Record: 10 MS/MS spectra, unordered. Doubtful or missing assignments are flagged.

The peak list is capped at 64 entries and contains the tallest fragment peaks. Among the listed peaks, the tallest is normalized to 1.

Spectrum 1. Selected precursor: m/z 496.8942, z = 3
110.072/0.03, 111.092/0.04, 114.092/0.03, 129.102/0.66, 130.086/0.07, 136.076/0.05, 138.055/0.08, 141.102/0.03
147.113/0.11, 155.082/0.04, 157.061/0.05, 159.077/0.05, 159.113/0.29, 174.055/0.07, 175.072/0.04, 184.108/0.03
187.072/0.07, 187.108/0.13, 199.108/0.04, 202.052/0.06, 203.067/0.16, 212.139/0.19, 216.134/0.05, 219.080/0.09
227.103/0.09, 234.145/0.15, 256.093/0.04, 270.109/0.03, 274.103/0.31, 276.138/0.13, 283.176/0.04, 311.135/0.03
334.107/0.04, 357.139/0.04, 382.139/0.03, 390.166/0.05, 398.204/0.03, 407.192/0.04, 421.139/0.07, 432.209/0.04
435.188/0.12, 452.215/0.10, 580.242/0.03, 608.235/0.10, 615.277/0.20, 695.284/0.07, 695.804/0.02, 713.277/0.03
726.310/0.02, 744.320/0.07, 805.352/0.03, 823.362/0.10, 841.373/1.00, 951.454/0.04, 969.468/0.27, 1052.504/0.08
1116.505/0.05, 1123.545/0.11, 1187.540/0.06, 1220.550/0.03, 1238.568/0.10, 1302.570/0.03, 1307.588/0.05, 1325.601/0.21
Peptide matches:
  VSDAM[Oxidation]KPEYW[Dioxidation]SK (prob. 90%)
Elemental formula: C65H97N15O23S; Calculated monoisotopic mass: 1487.6602 Da; Backbone bonds with an ion: 10 of 11; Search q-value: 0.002; Observed mass: 1487.661 Da; Residues the ladder does not order: V1-S2
Explained peaks: y1-H2O 129.102, y1-NH3 130.086, Imm-Y 136.076, y1 147.113, int(DA-CO) 159.077, a2 159.113, int(SD-CO) 175.072, int(DA) 187.072, b2 187.108, int(PE-CO) 199.108, int(SD) 203.067, y2-H2O 216.134, int(AM[Oxidation]) 219.080, int(PE) 227.103, y2 234.145, int(SDA-H2O) 256.093, int(SDA) 274.103, int(M[Oxidation]K) 276.138, int(DAM[Oxidation]) 334.107, int(YW[Dioxidation]) 382.139, int(PEY) 390.166, int(SDAM[Oxidation]) 421.139, y3-NH3 435.188, y3 452.215, int(PEYW[Dioxidation]) 608.235, y4 615.277, y5-H2O 726.310, y5 744.320, y6-H2O 823.362, y6 841.373, y7-H2O 951.454, y7 969.468, y8-CH4SO 1052.504, y8 1116.505, y9-CH4SO 1123.545, y9 1187.540, y10-CH4SO 1238.568, y10 1302.570, y11-CH4SO 1325.601

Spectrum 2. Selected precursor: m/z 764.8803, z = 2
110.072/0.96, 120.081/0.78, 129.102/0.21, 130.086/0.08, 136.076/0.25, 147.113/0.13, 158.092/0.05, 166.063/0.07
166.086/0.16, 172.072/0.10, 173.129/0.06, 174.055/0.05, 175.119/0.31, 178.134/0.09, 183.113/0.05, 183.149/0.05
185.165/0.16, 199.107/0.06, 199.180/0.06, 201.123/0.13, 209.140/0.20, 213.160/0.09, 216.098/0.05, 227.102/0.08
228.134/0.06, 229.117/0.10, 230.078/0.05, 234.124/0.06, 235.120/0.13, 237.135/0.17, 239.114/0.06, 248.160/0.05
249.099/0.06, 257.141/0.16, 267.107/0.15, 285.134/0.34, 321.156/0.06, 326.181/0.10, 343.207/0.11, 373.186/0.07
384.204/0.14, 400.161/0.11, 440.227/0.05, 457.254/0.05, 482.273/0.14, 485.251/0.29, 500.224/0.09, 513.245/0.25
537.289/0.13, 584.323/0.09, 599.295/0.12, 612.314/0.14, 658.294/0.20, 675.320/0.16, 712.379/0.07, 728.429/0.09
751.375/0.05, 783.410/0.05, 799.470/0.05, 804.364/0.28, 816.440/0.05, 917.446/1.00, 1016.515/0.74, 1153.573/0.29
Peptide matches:
  LDFHVLEW[Dioxidation]NPAR (prob. 90%)
Elemental formula: C70H101N19O20; Calculated monoisotopic mass: 1527.7470 Da; Backbone bonds with an ion: 9 of 11; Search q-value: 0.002; Observed mass: 1527.746 Da; Residues the ladder does not order: L1-D2, P10-A11
Explained peaks: Imm-H 110.072, Imm-F 120.081, y1-NH3 158.092, y1 175.119, int(VL-CO) 185.165, a2 201.123, int(HV-CO) 209.140, int(VL) 213.160, b2 229.117, int(HV) 237.135, int(FH-CO) 257.141, int(FH) 285.134, y3-NH3 326.181, y3 343.207, int(FHV) 384.204, int(DFH) 400.161, y4-NH3 440.227, y4 457.254, a4 485.251, b4 513.245, a5 584.323, b5 612.314, y5-NH3 658.294, y5 675.320, y6 804.364, y7 917.446, y8 1016.515, y9 1153.573

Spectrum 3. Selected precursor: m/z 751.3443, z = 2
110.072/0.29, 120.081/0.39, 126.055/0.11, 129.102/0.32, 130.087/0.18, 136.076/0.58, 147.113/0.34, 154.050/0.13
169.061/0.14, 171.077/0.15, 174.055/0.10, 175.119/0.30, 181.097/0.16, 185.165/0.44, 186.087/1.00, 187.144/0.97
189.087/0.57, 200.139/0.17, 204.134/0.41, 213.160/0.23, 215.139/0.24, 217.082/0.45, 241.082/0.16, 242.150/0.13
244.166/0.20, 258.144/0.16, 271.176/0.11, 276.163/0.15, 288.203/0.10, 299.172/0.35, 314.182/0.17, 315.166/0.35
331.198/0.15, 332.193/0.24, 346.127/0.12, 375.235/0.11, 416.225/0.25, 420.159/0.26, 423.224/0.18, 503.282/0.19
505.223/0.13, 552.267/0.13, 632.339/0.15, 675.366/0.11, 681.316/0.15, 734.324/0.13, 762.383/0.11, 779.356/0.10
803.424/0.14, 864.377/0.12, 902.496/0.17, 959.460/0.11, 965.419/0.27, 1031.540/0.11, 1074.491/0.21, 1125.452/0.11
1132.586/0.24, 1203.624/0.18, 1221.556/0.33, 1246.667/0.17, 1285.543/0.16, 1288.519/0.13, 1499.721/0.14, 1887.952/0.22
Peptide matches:
  IVYC[Carbamidomethyl]TMEVEGGDK as its M+1 isotope (prob. 85%)
Elemental formula: C63H101N15O23S2; Calculated monoisotopic mass: 1499.6636 Da; Backbone bonds with an ion: 6 of 12; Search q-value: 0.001; Observed mass: 1500.674 Da (M+1 peak); Residues the ladder does not order: I1-V2, M6-V8, E9-D12
Explained peaks: y1-H2O 129.102, y1-NH3 130.087, Imm-Y 136.076, y1 147.113, a2 185.165, b2 213.160, y5 505.223, y8 864.377, y9 965.419, y10 1125.452, y11 1288.519

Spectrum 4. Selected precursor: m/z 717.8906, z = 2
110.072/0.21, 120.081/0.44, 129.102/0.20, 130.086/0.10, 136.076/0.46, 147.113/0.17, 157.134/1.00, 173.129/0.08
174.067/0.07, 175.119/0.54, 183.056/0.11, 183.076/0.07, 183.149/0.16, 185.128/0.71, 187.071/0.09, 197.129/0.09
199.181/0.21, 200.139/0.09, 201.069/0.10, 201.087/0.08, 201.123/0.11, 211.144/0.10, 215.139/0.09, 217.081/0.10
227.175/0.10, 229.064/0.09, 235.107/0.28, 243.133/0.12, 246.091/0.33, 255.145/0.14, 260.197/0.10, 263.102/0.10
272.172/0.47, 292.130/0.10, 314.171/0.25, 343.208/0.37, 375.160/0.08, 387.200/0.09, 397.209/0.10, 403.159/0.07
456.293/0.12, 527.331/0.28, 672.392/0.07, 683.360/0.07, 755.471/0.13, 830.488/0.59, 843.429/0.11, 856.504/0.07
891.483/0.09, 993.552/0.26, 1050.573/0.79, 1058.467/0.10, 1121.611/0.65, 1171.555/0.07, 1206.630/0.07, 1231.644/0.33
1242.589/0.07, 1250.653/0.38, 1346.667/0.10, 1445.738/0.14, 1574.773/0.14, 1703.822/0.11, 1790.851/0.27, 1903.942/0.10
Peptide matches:
  ALEAGYLW[Trp->Kynurenin]ALAPR (prob. 90%)
Elemental formula: C67H103N17O18; Calculated monoisotopic mass: 1433.7667 Da; Backbone bonds with an ion: 10 of 12; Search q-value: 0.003; Species: Spodoptera frugiperda; Observed mass: 1433.767 Da; Residues the ladder does not order: A1-L2, L7-W8
Explained peaks: Imm-Y 136.076, a2 157.134, y1 175.119, int(EA-H2O) 183.076, b2 185.128, int(EA) 201.087, int(LE-CO) 215.139, int(LE) 243.133, y2-NH3 255.145, y2 272.172, int(AGY) 292.130, b3 314.171, y3 343.208, y4 456.293, y5 527.331, y7 830.488, y8 993.552, y9 1050.573, y10 1121.611, y11 1250.653

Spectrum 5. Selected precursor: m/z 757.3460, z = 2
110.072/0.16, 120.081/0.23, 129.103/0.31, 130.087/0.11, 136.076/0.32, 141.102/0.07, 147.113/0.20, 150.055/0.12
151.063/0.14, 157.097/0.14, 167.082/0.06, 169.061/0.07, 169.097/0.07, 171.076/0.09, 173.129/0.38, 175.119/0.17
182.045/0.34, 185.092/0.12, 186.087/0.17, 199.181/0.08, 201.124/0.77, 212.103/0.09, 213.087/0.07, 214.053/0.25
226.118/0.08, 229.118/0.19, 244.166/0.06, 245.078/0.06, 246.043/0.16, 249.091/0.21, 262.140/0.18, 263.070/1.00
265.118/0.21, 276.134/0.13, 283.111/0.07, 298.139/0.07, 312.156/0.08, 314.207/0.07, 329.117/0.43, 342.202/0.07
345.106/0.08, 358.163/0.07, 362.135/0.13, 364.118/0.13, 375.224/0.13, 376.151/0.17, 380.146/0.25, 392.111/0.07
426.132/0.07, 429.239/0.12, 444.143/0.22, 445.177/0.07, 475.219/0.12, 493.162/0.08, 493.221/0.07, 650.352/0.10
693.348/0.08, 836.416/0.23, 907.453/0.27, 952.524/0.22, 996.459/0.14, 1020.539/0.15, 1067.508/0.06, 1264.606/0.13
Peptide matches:
  TM[Oxidation]DELAGEFQIDK as its M+1 isotope (prob. 99%)
Elemental formula: C64H101N15O25S; Calculated monoisotopic mass: 1511.6814 Da; Backbone bonds with an ion: 9 of 12; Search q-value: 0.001; Observed mass: 1512.677 Da (M+1 peak); Residues the ladder does not order: T1-M2, G7-E8, F9-Q10
Explained peaks: Imm-F 120.081, y1-H2O 129.103, y1-NH3 130.087, y1 147.113, b2-CH4SO 185.092, b2 249.091, y2 262.140, int(DEL) 358.163, b3 364.118, y3 375.224, int(M[Oxidation]DE) 392.111, b4 493.162, y5 650.352, y7 836.416, y8 907.453, y9 1020.539, y11 1264.606

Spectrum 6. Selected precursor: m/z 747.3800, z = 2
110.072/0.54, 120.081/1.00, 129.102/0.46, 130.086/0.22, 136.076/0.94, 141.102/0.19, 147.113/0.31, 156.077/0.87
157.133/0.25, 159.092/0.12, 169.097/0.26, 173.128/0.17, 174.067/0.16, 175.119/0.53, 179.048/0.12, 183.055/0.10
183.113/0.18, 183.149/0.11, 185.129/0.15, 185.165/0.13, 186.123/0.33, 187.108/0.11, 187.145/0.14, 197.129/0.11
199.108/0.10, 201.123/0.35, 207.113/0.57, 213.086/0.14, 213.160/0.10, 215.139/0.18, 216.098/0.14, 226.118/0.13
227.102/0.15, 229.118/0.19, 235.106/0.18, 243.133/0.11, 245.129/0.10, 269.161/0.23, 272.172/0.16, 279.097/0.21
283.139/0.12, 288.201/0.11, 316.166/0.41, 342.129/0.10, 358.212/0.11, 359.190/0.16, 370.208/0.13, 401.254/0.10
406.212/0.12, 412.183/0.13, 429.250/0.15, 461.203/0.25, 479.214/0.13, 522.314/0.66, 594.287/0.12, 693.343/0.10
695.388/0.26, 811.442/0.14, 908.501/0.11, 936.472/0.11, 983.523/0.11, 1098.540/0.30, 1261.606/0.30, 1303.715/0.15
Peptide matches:
  LDSQLELTWGMAK as its M+2 isotope (prob. 40%)
Observed mass: 1492.745 Da (M+2 peak)
Explained peaks: y1-H2O 129.102, y1-NH3 130.086, y1 147.113, Imm-W 159.092, a2 201.123, b2 229.118, y4 406.212, y6 693.343

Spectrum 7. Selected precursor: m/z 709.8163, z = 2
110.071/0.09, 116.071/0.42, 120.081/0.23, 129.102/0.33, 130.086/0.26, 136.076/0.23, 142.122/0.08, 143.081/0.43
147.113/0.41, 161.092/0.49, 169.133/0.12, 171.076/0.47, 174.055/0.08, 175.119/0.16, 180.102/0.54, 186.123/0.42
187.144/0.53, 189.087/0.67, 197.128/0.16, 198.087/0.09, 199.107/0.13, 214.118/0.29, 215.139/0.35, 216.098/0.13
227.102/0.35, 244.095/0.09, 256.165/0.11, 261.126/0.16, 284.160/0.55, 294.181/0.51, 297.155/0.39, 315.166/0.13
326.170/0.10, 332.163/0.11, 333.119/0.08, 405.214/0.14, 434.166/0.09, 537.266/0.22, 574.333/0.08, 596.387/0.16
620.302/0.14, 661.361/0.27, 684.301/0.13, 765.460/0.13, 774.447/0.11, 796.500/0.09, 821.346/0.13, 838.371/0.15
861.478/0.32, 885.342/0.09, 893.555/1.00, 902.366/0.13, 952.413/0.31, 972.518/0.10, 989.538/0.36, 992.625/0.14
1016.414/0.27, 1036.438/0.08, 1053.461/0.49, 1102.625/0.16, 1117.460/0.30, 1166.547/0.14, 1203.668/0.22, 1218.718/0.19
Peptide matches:
  STLTNW[Dioxidation]M[Oxidation]NEFK (prob. 90%)
Elemental formula: C61H91N15O22S; Calculated monoisotopic mass: 1417.6184 Da; Backbone bonds with an ion: 8 of 10; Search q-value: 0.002; Observed mass: 1417.618 Da; Residues the ladder does not order: S1-T2, N8-E9
Explained peaks: Imm-F 120.081, y1-H2O 129.102, y1-NH3 130.086, y1 147.113, a2 161.092, b2-H2O 171.076, b2 189.087, b3-H2O 284.160, y2 294.181, y3-H2O 405.214, int(TNW[Dioxidation]) 434.166, y4 537.266, y5-CH4SO 620.302, y5 684.301, y6-CH4SO 838.371, y6-NH3 885.342, y6 902.366, y7-CH4SO 952.413, y7 1016.414, y8-CH4SO 1053.461, y8 1117.460, y9-CH4SO 1166.547

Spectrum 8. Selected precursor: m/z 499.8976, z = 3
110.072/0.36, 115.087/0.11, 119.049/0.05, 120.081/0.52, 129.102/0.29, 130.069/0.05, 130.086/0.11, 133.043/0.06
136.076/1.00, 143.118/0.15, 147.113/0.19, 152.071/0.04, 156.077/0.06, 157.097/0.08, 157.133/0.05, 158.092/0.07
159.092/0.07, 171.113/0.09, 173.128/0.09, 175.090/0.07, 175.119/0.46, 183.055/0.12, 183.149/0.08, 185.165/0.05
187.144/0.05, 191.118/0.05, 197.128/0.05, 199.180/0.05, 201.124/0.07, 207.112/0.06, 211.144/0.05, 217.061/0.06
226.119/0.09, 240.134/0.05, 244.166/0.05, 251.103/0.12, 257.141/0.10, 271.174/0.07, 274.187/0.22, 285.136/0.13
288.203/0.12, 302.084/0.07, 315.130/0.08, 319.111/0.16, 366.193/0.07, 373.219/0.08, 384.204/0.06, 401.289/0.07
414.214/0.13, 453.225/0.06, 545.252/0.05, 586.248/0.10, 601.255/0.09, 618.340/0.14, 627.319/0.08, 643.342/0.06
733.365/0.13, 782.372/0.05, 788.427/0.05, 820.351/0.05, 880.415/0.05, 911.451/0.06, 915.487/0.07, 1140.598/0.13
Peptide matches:
  HFVC[Carbamidomethyl]GYDGC[Carbamidomethyl]ILR as its M+1 isotope (prob. 99%)
Elemental formula: C65H97N19O18S2; Calculated monoisotopic mass: 1495.6700 Da; Backbone bonds with an ion: 8 of 11; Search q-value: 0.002; Observed mass: 1496.671 Da (M+1 peak); Residues the ladder does not order: H1-F2, C4-G5, G8-C9
Explained peaks: Imm-H 110.072, Imm-F 120.081, Imm-C(cam) 133.043, Imm-Y 136.076, y1-NH3 158.092, y1 175.119, a2 257.141, y2-NH3 271.174, b2 285.136, y2 288.203, b3-H2O 366.193, b3 384.204, y3 401.289, b5 601.255, y5 618.340, y6 733.365

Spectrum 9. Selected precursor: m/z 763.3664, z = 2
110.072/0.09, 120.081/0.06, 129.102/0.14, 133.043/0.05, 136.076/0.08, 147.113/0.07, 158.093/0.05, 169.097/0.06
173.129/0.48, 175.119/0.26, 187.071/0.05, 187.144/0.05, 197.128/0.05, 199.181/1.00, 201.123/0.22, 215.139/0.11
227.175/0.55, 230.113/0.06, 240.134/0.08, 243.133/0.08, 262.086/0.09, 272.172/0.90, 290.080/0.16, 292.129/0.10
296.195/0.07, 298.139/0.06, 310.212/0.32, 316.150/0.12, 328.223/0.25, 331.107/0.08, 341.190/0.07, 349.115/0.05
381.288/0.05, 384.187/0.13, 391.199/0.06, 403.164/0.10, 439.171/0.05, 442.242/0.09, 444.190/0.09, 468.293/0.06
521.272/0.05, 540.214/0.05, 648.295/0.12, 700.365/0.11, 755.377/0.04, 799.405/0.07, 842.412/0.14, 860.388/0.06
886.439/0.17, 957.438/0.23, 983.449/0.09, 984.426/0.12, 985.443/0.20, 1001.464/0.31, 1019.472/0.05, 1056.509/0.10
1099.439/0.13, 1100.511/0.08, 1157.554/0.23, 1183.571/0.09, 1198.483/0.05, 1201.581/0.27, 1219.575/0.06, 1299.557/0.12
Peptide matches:
  IITVDSTQQTS[Phospho]PR (prob. 99%)
Elemental formula: C60H105N18O26P; Calculated monoisotopic mass: 1524.7185 Da; Backbone bonds with an ion: 7 of 12; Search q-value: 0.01; Observed mass: 1524.718 Da; Residues the ladder does not order: D5-Q9
Explained peaks: y1-NH3 158.093, int(TV-CO) 173.129, y1 175.119, int(IT-CO) 187.144, int(IT-H2O) 197.128, a2 199.181, int(TV) 201.123, int(IT) 215.139, b2 227.175, int(TQ) 230.113, y2 272.172, int(TVD-H2O) 298.139, b3-H2O 310.212, int(TVD) 316.150, b3 328.223, y3-H3PO4 341.190, y3 439.171, y4-H3PO4 442.242, y4 540.214, y7-H3PO4 799.405, y8-H3PO4 886.439, y9-H3PO4 1001.464, y9 1099.439, y11-H3PO4 1201.581, y11 1299.557

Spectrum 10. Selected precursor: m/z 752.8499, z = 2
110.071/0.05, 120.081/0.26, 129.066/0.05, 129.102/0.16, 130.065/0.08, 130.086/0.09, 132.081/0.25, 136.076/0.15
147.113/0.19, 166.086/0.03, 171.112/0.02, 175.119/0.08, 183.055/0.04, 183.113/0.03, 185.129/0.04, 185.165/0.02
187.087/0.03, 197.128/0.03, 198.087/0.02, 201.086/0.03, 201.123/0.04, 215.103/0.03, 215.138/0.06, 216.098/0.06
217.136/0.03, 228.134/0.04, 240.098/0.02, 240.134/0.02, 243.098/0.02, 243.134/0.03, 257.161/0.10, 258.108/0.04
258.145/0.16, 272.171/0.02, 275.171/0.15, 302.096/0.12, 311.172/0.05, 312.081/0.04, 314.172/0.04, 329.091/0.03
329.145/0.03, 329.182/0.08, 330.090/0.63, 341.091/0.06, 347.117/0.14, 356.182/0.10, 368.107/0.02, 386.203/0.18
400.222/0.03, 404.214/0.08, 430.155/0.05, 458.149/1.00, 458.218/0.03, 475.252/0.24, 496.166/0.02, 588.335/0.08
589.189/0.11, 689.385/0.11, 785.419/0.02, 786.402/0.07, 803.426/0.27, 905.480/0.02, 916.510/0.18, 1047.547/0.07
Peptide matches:
  C[Pyro-carbamidomethyl]WQMLNTLAEQK (prob. 75%)
Observed mass: 1503.685 Da
Explained peaks: y1-H2O 129.102, y1-NH3 130.086, y1 147.113, int(LA) 185.129, int(TL-H2O) 197.128, int(NT-H2O) 198.087, int(AE) 201.086, int(TL) 215.138, int(NT) 216.098, int(LN) 228.134, int(EQ-H2O) 240.098, y2-H2O 257.161, int(EQ) 258.108, y2-NH3 258.145, y2 275.171, a2 302.096, int(LNT-H2O) 311.172, b2-H2O 312.081, int(LAE) 314.172, int(AEQ) 329.145, int(LNT) 329.182, b2 330.090, y3-H2O 386.203, int(NTLA) 400.222, y3 404.214, a3 430.155, b3 458.149, y4 475.252, y5 588.335, b4 589.189, y6 689.385, y7-H2O 785.419, y7-NH3 786.402, y7 803.426, y8 916.510, y9 1047.547

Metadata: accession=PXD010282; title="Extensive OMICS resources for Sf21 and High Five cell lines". Species listed for the study: Spodoptera frugiperda and Trichoplusia ni. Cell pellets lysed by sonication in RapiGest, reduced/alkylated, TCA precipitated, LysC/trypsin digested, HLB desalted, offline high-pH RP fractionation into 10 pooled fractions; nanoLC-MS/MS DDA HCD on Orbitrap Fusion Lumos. Digestion: trypsin. Charge deconvolution was applied to those fragments whose charge was readable.